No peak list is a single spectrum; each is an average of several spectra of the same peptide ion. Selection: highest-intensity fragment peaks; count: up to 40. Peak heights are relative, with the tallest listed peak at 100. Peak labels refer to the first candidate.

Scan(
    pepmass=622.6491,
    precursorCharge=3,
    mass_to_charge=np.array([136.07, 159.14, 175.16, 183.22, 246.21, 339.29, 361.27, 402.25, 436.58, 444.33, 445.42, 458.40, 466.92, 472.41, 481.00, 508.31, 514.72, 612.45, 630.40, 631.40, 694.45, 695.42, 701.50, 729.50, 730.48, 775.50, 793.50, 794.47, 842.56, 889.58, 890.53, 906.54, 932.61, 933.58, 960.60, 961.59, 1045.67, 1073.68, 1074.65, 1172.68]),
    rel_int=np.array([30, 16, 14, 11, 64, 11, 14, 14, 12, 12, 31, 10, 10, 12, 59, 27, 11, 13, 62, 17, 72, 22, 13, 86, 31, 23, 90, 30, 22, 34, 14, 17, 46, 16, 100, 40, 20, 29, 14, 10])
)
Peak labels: b9 at 960.60, y6 at 793.50, y5 at 694.45, y2 or b3 at 246.21, b9(2+) at 481.00, b9 M+1 at 961.59, b8 at 889.58, b8(2+) at 445.42, y6 M+1 at 794.47, immonium Y at 136.07, b10 at 1073.68, y4 at 508.31, b7 at 775.50, y5 M+1 at 695.42, y7 at 906.54, immonium W at 159.14, y3 at 361.27, b10 M+1 at 1074.65, b4 at 402.25, b8 M+1 at 890.53, y1 at 175.16, b6 at 612.45, b11 at 1172.68
Suggested sequence: STGRPLYNAIVWM[+15.9949]DAR
How sure: firm, 98%
Could also be: n/a
Formula: C82H128N24O24S
Monoisotopic mass: 1864.9254 Da
Explained intensity: 66%
Bonds covered: 10 of 15

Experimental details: In terms of species, the sample is from Zea mays. Frag. method: HCD. Fragments were measured at unit resolution, so match them within 0.5 m/z.